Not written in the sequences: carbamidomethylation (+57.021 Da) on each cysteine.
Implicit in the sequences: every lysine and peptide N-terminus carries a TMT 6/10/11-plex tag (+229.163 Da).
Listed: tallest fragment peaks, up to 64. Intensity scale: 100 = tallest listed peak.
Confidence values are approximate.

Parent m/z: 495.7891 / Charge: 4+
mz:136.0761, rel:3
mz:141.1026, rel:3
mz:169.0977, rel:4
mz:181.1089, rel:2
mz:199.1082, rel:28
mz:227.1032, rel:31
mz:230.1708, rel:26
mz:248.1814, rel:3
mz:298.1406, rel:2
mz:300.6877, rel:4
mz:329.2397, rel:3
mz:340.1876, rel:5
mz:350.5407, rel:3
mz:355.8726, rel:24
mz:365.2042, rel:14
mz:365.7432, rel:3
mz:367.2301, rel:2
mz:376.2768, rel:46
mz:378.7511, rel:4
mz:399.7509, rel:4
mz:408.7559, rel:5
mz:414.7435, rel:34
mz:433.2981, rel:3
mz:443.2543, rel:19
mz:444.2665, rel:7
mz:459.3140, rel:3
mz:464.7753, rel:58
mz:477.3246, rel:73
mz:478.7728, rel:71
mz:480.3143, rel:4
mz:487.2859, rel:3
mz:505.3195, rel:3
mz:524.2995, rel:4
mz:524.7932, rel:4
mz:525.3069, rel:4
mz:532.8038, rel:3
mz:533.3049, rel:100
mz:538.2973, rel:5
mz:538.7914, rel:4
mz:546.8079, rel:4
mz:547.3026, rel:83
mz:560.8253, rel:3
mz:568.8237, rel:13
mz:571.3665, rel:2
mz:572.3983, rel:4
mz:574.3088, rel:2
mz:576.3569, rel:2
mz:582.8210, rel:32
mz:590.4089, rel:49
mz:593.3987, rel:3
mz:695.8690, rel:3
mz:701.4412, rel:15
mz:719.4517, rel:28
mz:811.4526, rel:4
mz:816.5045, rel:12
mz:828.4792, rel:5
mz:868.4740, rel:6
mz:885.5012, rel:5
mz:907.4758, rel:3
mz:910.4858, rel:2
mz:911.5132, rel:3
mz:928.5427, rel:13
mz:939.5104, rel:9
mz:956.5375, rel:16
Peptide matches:
#1 VDRLDGAHAPELTK (confidence 99%)
PTMs: only the fixed ones; Chemical formula: C81[13C]8H148N22[15N]2O26; Precursor mass error: +3.4 ppm; Share of listed intensity explained: 72%; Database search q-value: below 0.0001; From protein: Glutaredoxin-3 (Glrx3, Q9CQM9); Location: 99-112; Observed mass: 1979.127 Da
Peak annotations:
mz:136.0761, rel:3, ann:unassigned
mz:141.1026, rel:3, ann:internal AP-CO
mz:169.0977, rel:4, ann:internal AP
mz:181.1089, rel:2, ann:unassigned
mz:199.1082, rel:28, ann:internal PE-CO
mz:227.1032, rel:31, ann:internal PE
mz:230.1708, rel:26, ann:tag ion
mz:248.1814, rel:3, ann:unassigned
mz:298.1406, rel:2, ann:internal APE
mz:300.6877, rel:4, ann:b3++
mz:329.2397, rel:3, ann:b1
mz:340.1876, rel:5, ann:internal PEL
mz:350.5407, rel:3, ann:unassigned
mz:355.8726, rel:24, ann:unassigned
mz:365.2042, rel:14, ann:b8+++
mz:365.7432, rel:3, ann:unassigned
mz:367.2301, rel:2, ann:unassigned
mz:376.2768, rel:46, ann:y1
mz:378.7511, rel:4, ann:unassigned
mz:399.7509, rel:4, ann:y5-H2O++
mz:408.7559, rel:5, ann:y5++
mz:414.7435, rel:34, ann:b5++
mz:433.2981, rel:3, ann:unassigned
mz:443.2543, rel:19, ann:b6++
mz:444.2665, rel:7, ann:b2
mz:459.3140, rel:3, ann:y2-H2O
mz:464.7753, rel:58, ann:unassigned
mz:477.3246, rel:73, ann:y2
mz:478.7728, rel:71, ann:b7++
mz:480.3143, rel:4, ann:unassigned
mz:487.2859, rel:3, ann:unassigned
mz:505.3195, rel:3, ann:unassigned
mz:524.2995, rel:4, ann:unassigned
mz:524.7932, rel:4, ann:unassigned
mz:525.3069, rel:4, ann:unassigned
mz:532.8038, rel:3, ann:unassigned
mz:533.3049, rel:100, ann:unassigned
mz:538.2973, rel:5, ann:b8-H2O++
mz:538.7914, rel:4, ann:b8-NH3++
mz:546.8079, rel:4, ann:unassigned
mz:547.3026, rel:83, ann:b8++
mz:560.8253, rel:3, ann:unassigned
mz:568.8237, rel:13, ann:unassigned
mz:571.3665, rel:2, ann:unassigned
mz:572.3983, rel:4, ann:y3-H2O
mz:574.3088, rel:2, ann:b9-NH3++
mz:576.3569, rel:2, ann:unassigned
mz:582.8210, rel:32, ann:b9++
mz:590.4089, rel:49, ann:y3
mz:593.3987, rel:3, ann:unassigned
mz:695.8690, rel:3, ann:b11++
mz:701.4412, rel:15, ann:y4-H2O
mz:719.4517, rel:28, ann:y4
mz:811.4526, rel:4, ann:b5-NH3
mz:816.5045, rel:12, ann:y5
mz:828.4792, rel:5, ann:b5
mz:868.4740, rel:6, ann:b6-NH3
mz:885.5012, rel:5, ann:b6
mz:907.4758, rel:3, ann:unassigned
mz:910.4858, rel:2, ann:unassigned
mz:911.5132, rel:3, ann:unassigned
mz:928.5427, rel:13, ann:a7
mz:939.5104, rel:9, ann:b7-NH3
mz:956.5375, rel:16, ann:b7

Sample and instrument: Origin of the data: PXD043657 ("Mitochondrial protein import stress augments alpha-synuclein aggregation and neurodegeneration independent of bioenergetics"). Species: Mus musculus. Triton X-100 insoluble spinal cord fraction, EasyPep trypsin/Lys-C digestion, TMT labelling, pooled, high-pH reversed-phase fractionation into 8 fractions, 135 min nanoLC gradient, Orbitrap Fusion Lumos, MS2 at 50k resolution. Sample details: material: spinal cord, Triton X-100 insoluble fraction; extract: 0.5% Triton X-100 insoluble fraction. Protease: trypsin. What were the spectra measured on? Orbitrap Fusion Lumos.